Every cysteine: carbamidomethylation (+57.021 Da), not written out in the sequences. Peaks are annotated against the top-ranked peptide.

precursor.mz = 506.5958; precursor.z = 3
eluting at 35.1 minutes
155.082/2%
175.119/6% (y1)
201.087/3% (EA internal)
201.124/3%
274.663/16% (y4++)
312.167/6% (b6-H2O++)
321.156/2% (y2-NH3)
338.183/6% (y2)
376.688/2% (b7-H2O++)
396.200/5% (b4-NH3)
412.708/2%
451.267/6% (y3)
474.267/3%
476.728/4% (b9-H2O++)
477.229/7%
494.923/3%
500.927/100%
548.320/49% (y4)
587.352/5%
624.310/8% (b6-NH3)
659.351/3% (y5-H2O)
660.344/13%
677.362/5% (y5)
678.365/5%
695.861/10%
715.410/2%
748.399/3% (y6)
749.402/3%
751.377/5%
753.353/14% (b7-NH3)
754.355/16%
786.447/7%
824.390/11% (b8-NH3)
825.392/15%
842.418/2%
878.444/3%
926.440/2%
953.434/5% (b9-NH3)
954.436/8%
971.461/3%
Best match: QAGRLDEAEPLYR
P(correct): 99%
Modifications: none
Elemental formula: C65H104N20O22
Calculated monoisotopic mass: 1516.7634 Da
Error: +1.4 ppm
Share of listed intensity explained: 41%
Backbone bonds with an ion: 6 of 12
Organism: Chlamydomonas reinhardtii
Neutral mass: 1516.766 Da
Residues the ladder does not order: Q1-E7

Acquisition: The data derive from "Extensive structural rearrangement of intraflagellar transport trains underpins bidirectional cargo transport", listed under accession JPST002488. Origin (species): Chlamydomonas reinhardtii. The sample: strain: CC-4422 (dhc1b-3, mt+); genotype: dhc1b-3 temperature-sensitive dynein-2 heavy chain mutant; material: cilia; treatment: 34 °C for 10 hours, in situ DSSO cross-linking; medium: Tris-acetate-phosphate (TAP); extract: DSSO cross-linked peptides, size exclusion chromatography fraction; fraction: SEC B12. Proteins were subjected to digestion with trypsin. The instrument used was Orbitrap Eclipse.